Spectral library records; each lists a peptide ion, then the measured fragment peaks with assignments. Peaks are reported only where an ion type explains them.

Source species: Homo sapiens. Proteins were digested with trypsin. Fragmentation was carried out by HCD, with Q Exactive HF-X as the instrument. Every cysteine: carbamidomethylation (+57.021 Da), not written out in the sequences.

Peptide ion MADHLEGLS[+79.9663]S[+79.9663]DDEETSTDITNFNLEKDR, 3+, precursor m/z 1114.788
1136.572 1000 (y9)
1082.465 719 (p-H3PO4^3 isotope)
697.298 580 (b6)
1035.528 463 (y8)
867.409 431 (b8)
568.256 419 (b5)
1364.696 347 (y11)
1082.139 325 (p-H3PO4^3)
774.416 316 (y6)
921.479 283 (y7)
1465.733 270 (y12)
1249.651 268 (y10)
455.169 262 (b4)
418.242 256 (y3)
1552.761 244 (y13)
568.790 237 (y9^2)
625.333 196 (y10^2)
547.286 171 (y4)
1119.544 165 (y9-NH3)
827.410 164 (y14^2)
776.886 161 (y13^2)
754.322 152 (b7)
427.179 152 (a4)
290.147 139 (y2)
518.266 133 (y8^2)
839.408 117 (a8)
1653.804 114 (y14)
Estimated probability: 98%

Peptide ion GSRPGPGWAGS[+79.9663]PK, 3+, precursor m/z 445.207
609.313 1000 (b7)
455.236 778 (b5)
441.246 776 (y5-H3PO4)
370.209 722 (y4-H3PO4)
244.166 721 (y2)
539.223 575 (y5)
301.162 351 (b3)
684.349 272 (y7-H3PO4)
581.318 255 (a7)
468.184 189 (y4)
782.326 172 (y7)
767.397 138 (a8)
627.327 137 (y6-H3PO4)
398.201 131 (b8^2)
305.159 125 (b7^2)
354.642 120 (y6-NH3^2)
795.393 116 (b8)
313.186 112 (y3-H3PO4)
296.159 112 (b7-H2O^2)
226.156 111 (y2-H2O)
226.082 101 (y4-NH3^2)
276.649 100 (b6^2)
270.115 77 (y5^2)
228.123 73 (b5^2)
725.303 67 (y6)
Estimated probability: 99%

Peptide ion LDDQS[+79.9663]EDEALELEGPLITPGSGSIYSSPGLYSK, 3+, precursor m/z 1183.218
1499.743 1000 (y15)
1600.791 578 (y16)
750.375 402 (y15^2)
664.368 370 (y6)
800.898 319 (y16^2)
1001.491 295 (y9)
1227.503 251 (b11-H3PO4)
985.360 246 (b9-H3PO4)
751.398 240 (y7)
1098.464 226 (b10-H3PO4)
1083.347 202 (b9)
1325.491 194 (b11)
838.434 185 (y8)
268.167 181 (int(GPL))
211.145 175 (int(PL))
1402.684 158 (y14)
1258.626 144 (y12)
397.209 140 (y3)
1624.618 135 (b14)
1196.444 125 (b10)
1567.592 107 (b13)
1526.643 106 (b14-H3PO4)
1438.560 103 (b12)
229.120 103 (b2)
1340.575 102 (b12-H3PO4)
1469.633 101 (b13-H3PO4)
369.215 94 (int(ITPG))
1481.743 86 (y15-H2O)
Estimated probability: 99%

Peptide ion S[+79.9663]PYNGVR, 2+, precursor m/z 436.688
445.253 1000 (y4)
330.145 742 (b3-H3PO4)
387.698 439 (p-H3PO4^2)
608.315 406 (y5)
353.188 213 (y6^2)
705.368 161 (y6)
331.210 152 (y3)
428.224 145 (y4-NH3)
233.129 83 (int(PY-CO))
271.141 32 (int(NGV))
591.295 29 (y5-NH3)
344.679 25 (y6-NH3^2)
314.182 24 (y3-NH3)
444.190 24 (b4-H3PO4)
261.123 22 (int(PY))
427.242 22 (y4-H2O)
Estimated probability: 99%